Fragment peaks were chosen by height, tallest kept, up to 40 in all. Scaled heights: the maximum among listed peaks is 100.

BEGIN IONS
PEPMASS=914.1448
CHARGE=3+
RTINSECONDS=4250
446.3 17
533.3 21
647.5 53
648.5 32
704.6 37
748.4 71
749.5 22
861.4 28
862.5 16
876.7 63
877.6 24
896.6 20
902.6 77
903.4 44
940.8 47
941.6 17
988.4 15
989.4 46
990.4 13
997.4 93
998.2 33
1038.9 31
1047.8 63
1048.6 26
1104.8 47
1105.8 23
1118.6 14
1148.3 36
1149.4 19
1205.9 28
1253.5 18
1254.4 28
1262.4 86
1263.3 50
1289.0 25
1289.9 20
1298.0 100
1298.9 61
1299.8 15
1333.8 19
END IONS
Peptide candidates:
#1 LTNTQEHILMLLSQEQLTNSDLAK [near certain]
Elemental formula: C117H198N32O41S
Calculated monoisotopic mass: 2739.4113 Da
Mass error: +0.5 ppm
Matched intensity: 71%
Bonds covered: 12 of 23
Observed mass: 2739.413 Da
Residues the ladder does not order: L1-I8, L9-L12, S13-Q14
Annotation:
446.3	y4
533.3	y5
647.5	y6
704.6	b12^2+
748.4	y7
749.5	y7 isotope
861.4	y8
862.5	y8 isotope
876.7	b15^2+ or y23^3+
902.6	y16^2+
940.8	b16^2+
988.4	b17-18^2+ or b17-17^2+
989.4	y9
990.4	y9 isotope
997.4	b17^2+
1047.8	b18^2+
1104.8	b19^2+
1118.6	y10
1148.3	b20^2+
1205.9	b21^2+
1253.5	b22-18^2+ or b22-17^2+
1262.4	b22^2+
1289.0	b23-18^2+ or b23-17^2+
1298.0	b23^2+
1333.8	y12

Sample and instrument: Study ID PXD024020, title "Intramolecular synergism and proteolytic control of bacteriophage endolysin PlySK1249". Organisms in this study: Streptococcus agalactiae FSL S3-026 and Streptococcus dysgalactiae subsp. equisimilis SK1249. The proteins underwent trypsin digestion. Fragment m/z values are accurate only to about 0.5.